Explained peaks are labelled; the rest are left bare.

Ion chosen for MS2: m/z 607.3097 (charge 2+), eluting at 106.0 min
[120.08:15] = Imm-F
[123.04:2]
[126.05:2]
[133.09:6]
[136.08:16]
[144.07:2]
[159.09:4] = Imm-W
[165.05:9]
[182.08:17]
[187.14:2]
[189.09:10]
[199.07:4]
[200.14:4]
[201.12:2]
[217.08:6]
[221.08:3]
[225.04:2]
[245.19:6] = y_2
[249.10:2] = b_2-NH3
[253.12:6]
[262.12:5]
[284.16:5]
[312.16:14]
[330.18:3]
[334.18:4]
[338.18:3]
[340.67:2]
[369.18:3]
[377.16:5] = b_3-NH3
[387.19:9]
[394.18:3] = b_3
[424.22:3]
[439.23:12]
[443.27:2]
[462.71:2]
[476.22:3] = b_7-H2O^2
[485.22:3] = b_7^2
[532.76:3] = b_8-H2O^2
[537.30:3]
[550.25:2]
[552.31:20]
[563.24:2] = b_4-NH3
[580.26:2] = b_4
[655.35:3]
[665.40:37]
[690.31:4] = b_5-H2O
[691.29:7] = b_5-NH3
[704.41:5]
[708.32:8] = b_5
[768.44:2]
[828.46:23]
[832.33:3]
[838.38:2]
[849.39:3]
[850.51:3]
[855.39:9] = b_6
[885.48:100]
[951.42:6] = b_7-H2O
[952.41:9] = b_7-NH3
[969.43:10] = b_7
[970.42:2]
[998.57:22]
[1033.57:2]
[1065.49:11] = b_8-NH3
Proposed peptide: QHQWQFNLL (very high, 99%)
Matched intensity: 22%
Protein match: PHD finger protein 20 (PHF20, Q9BVI0)
Position in protein: 935-943
Organism: Homo sapiens
Precursor neutral mass: 1212.605 Da
Order not shown by the fragments: Q1-Q3
Likely also present: DTIGYLLTRY, charge 2, m/z 607.83; its peaks: y_1 at 182.08, b_2 at 217.08, y_2 at 338.18, b_4 at 387.19, y_3 at 439.23, b_5 at 550.25, y_4 at 552.31, y_5 at 665.40, y_6 at 828.46, y_7 at 885.48, y_8 at 998.57, b_9 at 1033.57

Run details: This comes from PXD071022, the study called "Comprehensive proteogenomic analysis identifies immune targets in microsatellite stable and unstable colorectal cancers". Organism(s): Homo sapiens. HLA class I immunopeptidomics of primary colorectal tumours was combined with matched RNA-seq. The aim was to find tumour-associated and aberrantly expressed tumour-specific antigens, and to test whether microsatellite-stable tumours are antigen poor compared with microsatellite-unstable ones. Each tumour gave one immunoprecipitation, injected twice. Digestion protocol: none (no protease). Instrument used: Orbitrap Ascend.